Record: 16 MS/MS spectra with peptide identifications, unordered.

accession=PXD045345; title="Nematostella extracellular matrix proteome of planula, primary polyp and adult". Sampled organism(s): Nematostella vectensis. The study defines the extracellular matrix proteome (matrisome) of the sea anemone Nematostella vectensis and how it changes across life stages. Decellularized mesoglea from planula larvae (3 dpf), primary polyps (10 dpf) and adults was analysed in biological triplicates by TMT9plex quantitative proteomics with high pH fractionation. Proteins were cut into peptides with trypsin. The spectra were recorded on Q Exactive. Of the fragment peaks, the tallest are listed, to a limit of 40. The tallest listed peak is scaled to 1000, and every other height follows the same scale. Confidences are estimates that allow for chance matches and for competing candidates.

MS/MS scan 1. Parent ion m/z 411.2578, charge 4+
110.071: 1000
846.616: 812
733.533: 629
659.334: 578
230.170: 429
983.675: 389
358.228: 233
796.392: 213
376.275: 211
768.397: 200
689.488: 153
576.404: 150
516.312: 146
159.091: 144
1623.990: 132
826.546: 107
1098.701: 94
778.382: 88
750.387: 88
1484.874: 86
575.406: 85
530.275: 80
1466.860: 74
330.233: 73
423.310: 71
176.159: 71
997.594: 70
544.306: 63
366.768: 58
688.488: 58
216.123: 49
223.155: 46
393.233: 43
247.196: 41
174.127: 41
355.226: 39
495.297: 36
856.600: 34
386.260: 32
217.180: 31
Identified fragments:
110.071: imm H
159.091: imm W
230.170: intact tag
330.233: a1+
358.228: b1+
376.275: y1+
516.312: a2+
544.306: b2+
659.334: b3+
733.533: y2+
768.397: a4+
778.382: b4-H2O+
796.392: b4+
846.616: y3+
983.675: y4+
1098.701: y5+
Proposed sequence: [TMT6plex]-QWDHLK[TMT6plex]K[TMT6plex]
How sure: 99%
PTMs: a TMT 6/10/11-plex tag on the N-terminus, a TMT 6/10/11-plex tag on K6 and a TMT 6/10/11-plex tag on K7
Cleavages seen: 6 of 6
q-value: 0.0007

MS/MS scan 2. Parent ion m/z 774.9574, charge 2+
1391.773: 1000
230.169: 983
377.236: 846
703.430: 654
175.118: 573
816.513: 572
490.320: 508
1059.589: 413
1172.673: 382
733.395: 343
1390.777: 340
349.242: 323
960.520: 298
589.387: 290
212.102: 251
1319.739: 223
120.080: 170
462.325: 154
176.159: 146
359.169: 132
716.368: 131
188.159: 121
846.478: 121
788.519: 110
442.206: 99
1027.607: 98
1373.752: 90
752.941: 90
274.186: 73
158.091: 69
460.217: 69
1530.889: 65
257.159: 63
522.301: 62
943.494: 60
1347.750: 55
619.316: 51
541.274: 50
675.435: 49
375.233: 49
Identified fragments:
120.080: imm F
158.091: y1-NH3+
175.118: y1+
212.102: int. PN
230.169: intact tag
257.159: y2-NH3+
274.186: y2+
349.242: a1+
359.169: int. PNF
375.233: y3+
377.236: b1+
460.217: int. PNFT
462.325: a2+
490.320: b2+
522.301: y4+
589.387: b3+
619.316: y5-NH3+
675.435: a4+
703.430: b4+
716.368: y6-NH3+
733.395: y6+
788.519: a5+
816.513: b5+
846.478: y7+
943.494: y8-NH3+
960.520: y8+
1027.607: b7+
1059.589: y9+
1172.673: y10+
Proposed sequence: [TMT6plex]-FIVNLPNFTVR
How sure: 99%
PTMs: a TMT 6/10/11-plex tag on the N-terminus
Cleavages seen: 9 of 10
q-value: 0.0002

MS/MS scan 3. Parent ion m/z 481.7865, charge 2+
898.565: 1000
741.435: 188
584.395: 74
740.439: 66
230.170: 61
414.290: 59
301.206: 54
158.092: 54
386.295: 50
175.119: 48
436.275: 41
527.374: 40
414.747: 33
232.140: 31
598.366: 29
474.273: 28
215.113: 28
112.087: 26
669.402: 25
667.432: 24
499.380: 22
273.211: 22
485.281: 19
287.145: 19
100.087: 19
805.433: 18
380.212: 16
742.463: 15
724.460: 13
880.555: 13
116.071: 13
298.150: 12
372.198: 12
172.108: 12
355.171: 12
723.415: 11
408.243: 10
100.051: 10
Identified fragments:
112.087: imm R-NH3
158.092: y1-NH3+
175.119: y1+
215.113: y2-NH3+
230.170: intact tag
232.140: y2+
273.211: a1+
301.206: b1+
372.198: y4-CH4SO+
386.295: a2+
414.290: b2+
485.281: y5-CH4SO+
499.380: a3+
527.374: b3+
584.395: b4+
598.366: y6-CH4SO+
667.432: b5-CH4SO+
Proposed sequence: [TMT6plex]-AILGM[Oxidation]GR
How sure: 99%
PTMs: a TMT 6/10/11-plex tag on the N-terminus and oxidation on M5
Cleavages seen: 6 of 6
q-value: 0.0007

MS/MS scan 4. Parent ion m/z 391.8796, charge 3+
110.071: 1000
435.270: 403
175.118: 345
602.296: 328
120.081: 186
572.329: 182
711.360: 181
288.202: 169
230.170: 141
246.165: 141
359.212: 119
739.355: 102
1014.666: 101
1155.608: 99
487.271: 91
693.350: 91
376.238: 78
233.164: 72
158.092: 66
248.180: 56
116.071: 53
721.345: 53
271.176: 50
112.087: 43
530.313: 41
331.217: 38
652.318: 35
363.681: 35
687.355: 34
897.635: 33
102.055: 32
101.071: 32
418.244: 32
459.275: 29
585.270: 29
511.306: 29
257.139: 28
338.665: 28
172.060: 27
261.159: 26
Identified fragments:
101.071: imm Q
102.055: imm E
110.071: imm H
112.087: imm R-NH3
120.081: imm F
158.092: y1-NH3+
175.118: y1+
230.170: intact tag
233.164: int. FL-CO
261.159: int. FL
271.176: y2-NH3+
288.202: y2+
331.217: a1+
359.212: b1+
418.244: y3-NH3+
435.270: y3+
459.275: a2+
487.271: b2+
572.329: y4+
585.270: b3-NH3+
602.296: b3+
687.355: y5+
711.360: a4+
721.345: b4-H2O+
739.355: b4+
Proposed sequence: [TMT6plex]-EQDHFLR
How sure: 99%
PTMs: a TMT 6/10/11-plex tag on the N-terminus
Cleavages seen: 6 of 6
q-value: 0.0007

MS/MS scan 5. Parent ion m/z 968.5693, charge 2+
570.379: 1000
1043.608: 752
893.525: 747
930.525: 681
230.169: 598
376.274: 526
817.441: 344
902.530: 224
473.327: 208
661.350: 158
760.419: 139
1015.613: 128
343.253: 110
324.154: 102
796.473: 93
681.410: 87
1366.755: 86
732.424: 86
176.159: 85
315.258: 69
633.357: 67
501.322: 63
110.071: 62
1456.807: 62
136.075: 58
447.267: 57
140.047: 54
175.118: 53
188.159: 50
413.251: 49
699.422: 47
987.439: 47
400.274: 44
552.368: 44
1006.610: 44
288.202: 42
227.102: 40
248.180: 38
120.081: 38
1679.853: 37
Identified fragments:
227.102: int. PE
230.169: intact tag
315.258: a1+
324.154: int. PPE
343.253: b1+
376.274: y1+
400.274: b2+
473.327: y2+
501.322: b3+
552.368: y3-H2O+
570.379: y3+
633.357: a4+
661.350: b4+
681.410: y4-H2O+
699.422: y4+
732.424: a5+
760.419: b5+
796.473: y5+
817.441: b6+
893.525: y6+
902.530: a7+
930.525: b7+
1006.610: y7+
1015.613: a8+
1043.608: b8+
1366.755: b11+
Proposed sequence: [TMT6plex]-LGTC[Carbamidomethyl]VGLLPPEPPK[TMT6plex]
How sure: 99%
PTMs: a TMT 6/10/11-plex tag on the N-terminus, carbamidomethylation on C4 and a TMT 6/10/11-plex tag on K14
Cleavages seen: 13 of 13
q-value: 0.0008

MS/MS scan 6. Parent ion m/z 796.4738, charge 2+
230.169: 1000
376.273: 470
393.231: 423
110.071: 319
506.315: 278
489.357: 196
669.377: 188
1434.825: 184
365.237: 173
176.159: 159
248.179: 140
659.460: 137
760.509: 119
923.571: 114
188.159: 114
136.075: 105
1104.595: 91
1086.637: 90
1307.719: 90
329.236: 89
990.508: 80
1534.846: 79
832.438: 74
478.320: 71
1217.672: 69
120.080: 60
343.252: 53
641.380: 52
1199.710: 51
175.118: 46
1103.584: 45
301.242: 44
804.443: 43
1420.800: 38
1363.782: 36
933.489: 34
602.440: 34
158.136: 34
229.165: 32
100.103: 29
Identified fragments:
136.075: imm Y
230.169: intact tag
365.237: a1+
376.273: y1+
393.231: b1+
478.320: a2+
489.357: y2+
506.315: b2+
602.440: y3+
641.380: a3+
659.460: y4+
669.377: b3+
760.509: y5+
804.443: a4+
832.438: b4+
923.571: y6+
933.489: b5+
990.508: b6+
1086.637: y7+
1103.584: b7+
1199.710: y8+
Proposed sequence: [TMT6plex]-YLYYTGIIK[TMT6plex]
How sure: 99%
PTMs: a TMT 6/10/11-plex tag on the N-terminus and a TMT 6/10/11-plex tag on K9
Cleavages seen: 8 of 8
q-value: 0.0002

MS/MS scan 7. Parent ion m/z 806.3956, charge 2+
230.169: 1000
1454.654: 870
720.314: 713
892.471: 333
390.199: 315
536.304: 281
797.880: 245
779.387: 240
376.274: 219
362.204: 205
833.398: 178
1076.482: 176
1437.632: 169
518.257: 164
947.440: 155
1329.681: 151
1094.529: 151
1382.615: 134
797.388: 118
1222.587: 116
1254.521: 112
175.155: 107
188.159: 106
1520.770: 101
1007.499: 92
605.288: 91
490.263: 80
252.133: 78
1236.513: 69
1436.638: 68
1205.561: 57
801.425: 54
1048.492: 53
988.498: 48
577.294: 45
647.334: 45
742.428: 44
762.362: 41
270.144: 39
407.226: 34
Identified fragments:
230.169: intact tag
362.204: a1+
376.274: y1+
390.199: b1+
490.263: a2+
518.257: b2+
536.304: y2+
577.294: a3+
605.288: b3+
647.334: y3-H2O+
720.314: b4+
762.362: y4-NH3+
779.387: y4+
797.388: precursor-H2O++
797.880: precursor-NH3++
833.398: b5+
892.471: y5+
947.440: b6+
1007.499: y6+
1048.492: a7+
1076.482: b7+
1094.529: y7+
1205.561: y8-NH3+
1222.587: y8+
1236.513: b8+
Proposed sequence: [TMT6plex]-C[Carbamidomethyl]QSDINEC[Carbamidomethyl]K[TMT6plex]
How sure: 99%
PTMs: a TMT 6/10/11-plex tag on the N-terminus, carbamidomethylation on C1, carbamidomethylation on C8 and a TMT 6/10/11-plex tag on K9
Cleavages seen: 8 of 8
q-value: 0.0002

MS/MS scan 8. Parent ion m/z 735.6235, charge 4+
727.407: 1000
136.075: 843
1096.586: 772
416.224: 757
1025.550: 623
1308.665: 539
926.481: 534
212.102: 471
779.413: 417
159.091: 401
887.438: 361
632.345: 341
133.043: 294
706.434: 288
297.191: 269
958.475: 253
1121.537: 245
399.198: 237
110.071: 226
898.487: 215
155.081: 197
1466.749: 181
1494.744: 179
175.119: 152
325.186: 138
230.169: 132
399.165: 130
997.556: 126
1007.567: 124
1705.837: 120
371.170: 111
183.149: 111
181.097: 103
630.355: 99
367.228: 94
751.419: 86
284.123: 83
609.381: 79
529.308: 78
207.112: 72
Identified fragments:
110.071: imm H
133.043: imm C(cam)
136.075: imm Y
155.081: int. PG
159.091: imm W
175.119: y1+
212.102: int. PGG
230.169: intact tag
284.123: int. APD
325.186: int. PGGI
367.228: b1+
399.165: int. PDW
399.198: y4-NH3+
416.224: y4+
529.308: y5+
630.355: y6+
632.345: b3+
727.407: y7+
751.419: a4+
779.413: b4+
887.438: y8+
898.487: a5+
926.481: b5+
958.475: y9+
997.556: a6+
1025.550: b6+
1096.586: b7+
1121.537: y10+
1308.665: b9+
1466.749: a10+
1494.744: b10+
1705.837: b13+
Proposed sequence: [TMT6plex]-HHQFFVAPDWPGGIYAC[Carbamidomethyl]PTIPGSR
How sure: 99%
PTMs: a TMT 6/10/11-plex tag on the N-terminus and carbamidomethylation on C17
Cleavages seen: 17 of 23
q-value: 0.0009

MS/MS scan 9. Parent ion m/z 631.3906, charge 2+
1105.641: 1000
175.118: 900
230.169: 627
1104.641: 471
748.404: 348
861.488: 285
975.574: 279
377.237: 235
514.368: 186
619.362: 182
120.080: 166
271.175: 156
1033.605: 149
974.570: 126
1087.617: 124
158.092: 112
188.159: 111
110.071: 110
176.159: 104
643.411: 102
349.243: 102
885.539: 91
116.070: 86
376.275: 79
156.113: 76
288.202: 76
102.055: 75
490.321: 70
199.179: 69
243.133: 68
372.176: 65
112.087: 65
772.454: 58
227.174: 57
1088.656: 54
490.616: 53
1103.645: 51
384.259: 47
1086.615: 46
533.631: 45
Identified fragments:
102.055: imm E
112.087: imm R-NH3
120.080: imm F
158.092: y1-NH3+
175.118: y1+
199.179: int. LL-CO
227.174: int. LL
230.169: intact tag
243.133: int. IE
271.175: y2-NH3+
288.202: y2+
349.243: a1+
372.176: int. IEE
377.237: b1+
384.259: y3-NH3+
490.321: b2+
514.368: y4+
619.362: b3+
643.411: y5+
748.404: b4+
772.454: y6+
861.488: b5+
885.539: y7+
974.570: b6+
Proposed sequence: [TMT6plex]-FIEELLIR
How sure: 99%
PTMs: a TMT 6/10/11-plex tag on the N-terminus
Cleavages seen: 7 of 7
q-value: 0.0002

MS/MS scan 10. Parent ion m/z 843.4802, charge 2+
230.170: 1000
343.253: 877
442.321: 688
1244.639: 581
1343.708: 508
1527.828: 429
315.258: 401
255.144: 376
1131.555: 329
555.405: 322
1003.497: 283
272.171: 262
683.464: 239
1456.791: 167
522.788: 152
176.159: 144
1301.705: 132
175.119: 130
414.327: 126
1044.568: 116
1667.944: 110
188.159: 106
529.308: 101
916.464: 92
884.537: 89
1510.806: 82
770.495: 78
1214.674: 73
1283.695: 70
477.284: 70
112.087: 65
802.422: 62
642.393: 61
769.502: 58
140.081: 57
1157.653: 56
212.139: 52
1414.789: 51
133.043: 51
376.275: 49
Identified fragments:
112.087: imm R-NH3
133.043: imm C(cam)
175.119: y1+
230.170: intact tag
255.144: y2-NH3+
272.171: y2+
315.258: a1+
343.253: b1+
414.327: a2+
442.321: b2+
529.308: y5+
555.405: b3+
642.393: y6+
683.464: b4+
770.495: b5+
802.422: y7+
884.537: b6+
916.464: y8+
1003.497: y9+
1044.568: b7+
1131.555: y10+
1157.653: b8+
1214.674: b9+
1244.639: y11+
1283.695: b10-H2O+
1301.705: b10+
1343.708: y12+
1414.789: b11+
Proposed sequence: [TMT6plex]-LVLQSNC[Carbamidomethyl]LGSLPR
How sure: 99%
PTMs: a TMT 6/10/11-plex tag on the N-terminus and carbamidomethylation on C7
Cleavages seen: 12 of 12
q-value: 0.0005

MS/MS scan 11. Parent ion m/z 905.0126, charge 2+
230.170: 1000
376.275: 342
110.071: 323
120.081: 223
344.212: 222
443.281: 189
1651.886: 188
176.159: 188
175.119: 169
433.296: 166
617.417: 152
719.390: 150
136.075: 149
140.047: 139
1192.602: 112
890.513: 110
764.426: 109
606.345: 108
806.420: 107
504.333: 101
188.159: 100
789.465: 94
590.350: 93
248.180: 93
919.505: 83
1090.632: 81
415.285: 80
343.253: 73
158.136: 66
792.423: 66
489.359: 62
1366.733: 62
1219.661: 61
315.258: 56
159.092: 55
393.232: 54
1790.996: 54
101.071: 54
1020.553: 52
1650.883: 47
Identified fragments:
120.081: imm F
230.170: intact tag
344.212: b1+
376.275: y1+
415.285: a2+
433.296: y2+
443.281: b2+
504.333: y3+
590.350: b3+
617.417: y4+
719.390: b4+
789.465: y6+
806.420: b5+
890.513: y7+
919.505: b6+
1020.553: b7+
1090.632: y9+
1192.602: b9+
1219.661: y10+
1366.733: y11+
Proposed sequence: [TMT6plex]-NVFESLTGDLAGK[TMT6plex]
How sure: 99%
PTMs: a TMT 6/10/11-plex tag on the N-terminus and a TMT 6/10/11-plex tag on K13
Cleavages seen: 11 of 12
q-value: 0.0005

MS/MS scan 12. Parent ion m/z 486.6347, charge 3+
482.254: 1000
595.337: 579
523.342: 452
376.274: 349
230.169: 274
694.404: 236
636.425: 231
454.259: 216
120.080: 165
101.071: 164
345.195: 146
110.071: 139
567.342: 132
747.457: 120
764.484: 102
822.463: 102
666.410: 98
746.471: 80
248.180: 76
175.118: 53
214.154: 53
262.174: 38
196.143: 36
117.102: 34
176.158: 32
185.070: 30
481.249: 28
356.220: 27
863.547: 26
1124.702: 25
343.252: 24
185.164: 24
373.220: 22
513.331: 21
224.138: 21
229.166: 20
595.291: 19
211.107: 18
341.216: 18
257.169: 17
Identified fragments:
101.071: imm Q
110.071: imm H
120.080: imm F
230.169: intact tag
262.174: y2++
341.216: int. LVQ
345.195: b1+
376.274: y1+
454.259: a2+
482.254: b2+
523.342: y2+
567.342: a3+
595.337: b3+
636.425: y3+
666.410: a4+
694.404: b4+
746.471: y4-H2O+
747.457: y4-NH3+
764.484: y4+
822.463: b5+
863.547: y5+
Proposed sequence: [TMT6plex]-DHLVQLFK[TMT6plex]
How sure: 99%
PTMs: a TMT 6/10/11-plex tag on the N-terminus and a TMT 6/10/11-plex tag on K8
Cleavages seen: 7 of 7
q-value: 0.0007

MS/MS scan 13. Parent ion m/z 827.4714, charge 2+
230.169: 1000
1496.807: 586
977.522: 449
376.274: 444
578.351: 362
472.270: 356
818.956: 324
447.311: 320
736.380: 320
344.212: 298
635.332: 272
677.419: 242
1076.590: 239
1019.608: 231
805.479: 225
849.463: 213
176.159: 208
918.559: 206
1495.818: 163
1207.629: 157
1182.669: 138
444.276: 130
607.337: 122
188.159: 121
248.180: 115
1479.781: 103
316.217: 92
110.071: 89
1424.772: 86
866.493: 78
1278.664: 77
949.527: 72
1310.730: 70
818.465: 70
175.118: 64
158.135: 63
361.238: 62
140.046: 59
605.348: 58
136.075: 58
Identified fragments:
136.075: imm Y
230.169: intact tag
316.217: a1+
344.212: b1+
376.274: y1+
444.276: a2+
447.311: y2+
472.270: b2+
578.351: y3+
607.337: a3+
635.332: b3+
677.419: y4+
736.380: b4+
805.479: y5+
818.465: precursor-H2O++
818.956: precursor-NH3++
849.463: b5+
918.559: y6+
949.527: a6+
977.522: b6+
1019.608: y7+
1076.590: b7+
1182.669: y8+
1207.629: b8+
1278.664: b9+
1310.730: y9+
Proposed sequence: [TMT6plex]-NQYTLQVMAK[TMT6plex]
How sure: 99%
PTMs: a TMT 6/10/11-plex tag on the N-terminus and a TMT 6/10/11-plex tag on K10
Cleavages seen: 9 of 9
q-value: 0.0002

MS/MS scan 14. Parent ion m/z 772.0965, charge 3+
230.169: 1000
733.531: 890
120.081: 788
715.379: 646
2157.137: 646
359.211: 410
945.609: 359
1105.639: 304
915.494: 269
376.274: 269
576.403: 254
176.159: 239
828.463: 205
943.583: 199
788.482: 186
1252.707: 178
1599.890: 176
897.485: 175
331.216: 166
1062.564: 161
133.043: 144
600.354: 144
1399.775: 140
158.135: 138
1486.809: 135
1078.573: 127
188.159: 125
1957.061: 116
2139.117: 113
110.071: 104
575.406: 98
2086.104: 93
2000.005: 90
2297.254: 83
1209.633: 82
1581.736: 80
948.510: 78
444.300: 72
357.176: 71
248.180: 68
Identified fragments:
120.081: imm F
133.043: imm C(cam)
230.169: intact tag
331.216: a1+
357.176: int. LQD
359.211: b1+
376.274: y1+
444.300: a2+
600.354: b3+
715.379: b4+
733.531: y2+
828.463: b5+
897.485: b6-H2O+
915.494: b6+
945.609: y4+
1062.564: b7+
1105.639: y5+
1209.633: b8+
1252.707: y6+
1399.775: y7+
1486.809: y8+
1581.736: b11+
1599.890: y9+
Proposed sequence: [TMT6plex]-ELQDLSFFC[Carbamidomethyl]PDK[TMT6plex]K[TMT6plex]
How sure: 99%
PTMs: a TMT 6/10/11-plex tag on the N-terminus, carbamidomethylation on C9, a TMT 6/10/11-plex tag on K12 and a TMT 6/10/11-plex tag on K13
Cleavages seen: 10 of 12
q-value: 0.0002

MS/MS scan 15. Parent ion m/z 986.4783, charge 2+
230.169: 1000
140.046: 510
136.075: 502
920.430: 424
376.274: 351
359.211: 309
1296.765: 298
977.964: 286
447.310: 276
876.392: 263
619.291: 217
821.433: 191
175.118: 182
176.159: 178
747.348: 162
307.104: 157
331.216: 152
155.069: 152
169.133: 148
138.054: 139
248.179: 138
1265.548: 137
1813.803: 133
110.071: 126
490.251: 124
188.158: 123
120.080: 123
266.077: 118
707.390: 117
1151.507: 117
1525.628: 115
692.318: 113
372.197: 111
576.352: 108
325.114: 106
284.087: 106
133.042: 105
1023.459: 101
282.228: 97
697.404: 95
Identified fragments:
120.080: imm F
230.169: intact tag
331.216: a1+
359.211: b1+
376.274: y1+
447.310: y2+
490.251: b2+
576.352: y3+
619.291: b3+
707.390: y4+
747.348: b4+
821.433: y5+
876.392: b5+
977.964: precursor-NH3++
1023.459: b6+
1151.507: b7+
1265.548: b8+
1525.628: b10+
Proposed sequence: [TMT6plex]-EMEQEFQNMEAK[TMT6plex]
How sure: 99%
PTMs: a TMT 6/10/11-plex tag on the N-terminus and a TMT 6/10/11-plex tag on K12
Cleavages seen: 11 of 11
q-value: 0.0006

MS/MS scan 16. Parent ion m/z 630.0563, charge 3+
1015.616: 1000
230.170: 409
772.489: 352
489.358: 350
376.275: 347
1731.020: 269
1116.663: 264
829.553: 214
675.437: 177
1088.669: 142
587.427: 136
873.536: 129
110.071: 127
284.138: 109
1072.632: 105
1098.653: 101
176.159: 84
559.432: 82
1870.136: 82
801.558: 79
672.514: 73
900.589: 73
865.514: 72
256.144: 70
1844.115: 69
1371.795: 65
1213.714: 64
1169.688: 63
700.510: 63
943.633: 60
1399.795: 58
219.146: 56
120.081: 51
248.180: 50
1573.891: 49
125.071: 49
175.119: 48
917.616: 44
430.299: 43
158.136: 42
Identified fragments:
230.170: intact tag
256.144: int. PW-CO
284.138: int. PW
376.275: y1+
489.358: y2+
559.432: a1+
587.427: b1+
672.514: a2+
675.437: y3+
700.510: b2+
772.489: y4+
801.558: a3+
829.553: b3+
873.536: y5+
900.589: b4+
1015.616: b5+
1088.669: a6+
1098.653: b6-H2O+
1116.663: b6+
1213.714: b7+
1371.795: a8+
1399.795: b8+
Proposed sequence: [TMT6plex]-K[TMT6plex]IEADTPWLK[TMT6plex]
How sure: 99%
PTMs: a TMT 6/10/11-plex tag on the N-terminus, a TMT 6/10/11-plex tag on K1 and a TMT 6/10/11-plex tag on K10
Cleavages seen: 9 of 9
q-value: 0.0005